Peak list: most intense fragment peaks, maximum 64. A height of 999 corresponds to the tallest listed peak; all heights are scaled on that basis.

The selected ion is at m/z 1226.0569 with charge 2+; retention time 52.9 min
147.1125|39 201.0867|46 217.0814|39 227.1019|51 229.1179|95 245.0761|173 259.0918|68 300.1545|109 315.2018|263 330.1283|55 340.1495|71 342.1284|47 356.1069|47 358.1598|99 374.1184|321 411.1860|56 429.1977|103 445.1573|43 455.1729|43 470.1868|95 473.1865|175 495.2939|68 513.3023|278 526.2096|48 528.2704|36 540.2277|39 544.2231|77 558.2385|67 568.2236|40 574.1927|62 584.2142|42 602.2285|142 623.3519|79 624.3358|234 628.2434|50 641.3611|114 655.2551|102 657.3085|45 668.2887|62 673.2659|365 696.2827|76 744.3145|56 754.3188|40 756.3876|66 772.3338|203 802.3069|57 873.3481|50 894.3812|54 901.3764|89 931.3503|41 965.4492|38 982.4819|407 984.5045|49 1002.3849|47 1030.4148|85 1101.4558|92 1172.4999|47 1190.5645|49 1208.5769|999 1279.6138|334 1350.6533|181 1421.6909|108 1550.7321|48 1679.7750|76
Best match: DEEVEAVEEAAAPEPEDQPTPAK, 99%
Calculated monoisotopic mass: 2450.0973 Da; Intensity explained: 88%; Cleavages seen: 17 of 22; Neutral mass: 2450.099 Da
Fragment ions:
y1 147.11
y3 315.20
y5 513.30
y6 641.36
y7 756.39
y9 982.48
y11 1208.58
y12 1279.61
y13 1350.65
y14 1421.69
y15 1550.73
y16 1679.78
b2 245.08
b3 374.12
b4 473.19
b5 602.23
b6 673.27
b7 772.33
b8 901.38
b9 1030.41
b10 1101.46
b11 1172.50
y5-H2O 495.29
y6-H2O 623.35
y6-NH3 624.34
y9-NH3 965.45
y11-H2O 1190.56
b3-H2O 356.11
b4-H2O 455.17
b5-H2O 584.21
b6-H2O 655.26
b7-H2O 754.32
a2 217.08
EA internal 201.09
PE internal 227.10
EV internal 229.12
EE internal 259.09
VEA internal 300.15
EEA internal 330.13
EEV-H2O internal 340.15
PED internal 342.13
EEV internal 358.16
EVEA internal 429.20
PEDQ internal 470.19
PEPED internal 568.22
PEDQPT internal 668.29
PEPEDQ internal 696.28

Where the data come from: Biological source: Drosophila melanogaster. Digestion protease: trypsin. MS instrument: Q Exactive | fragmentation: HCD.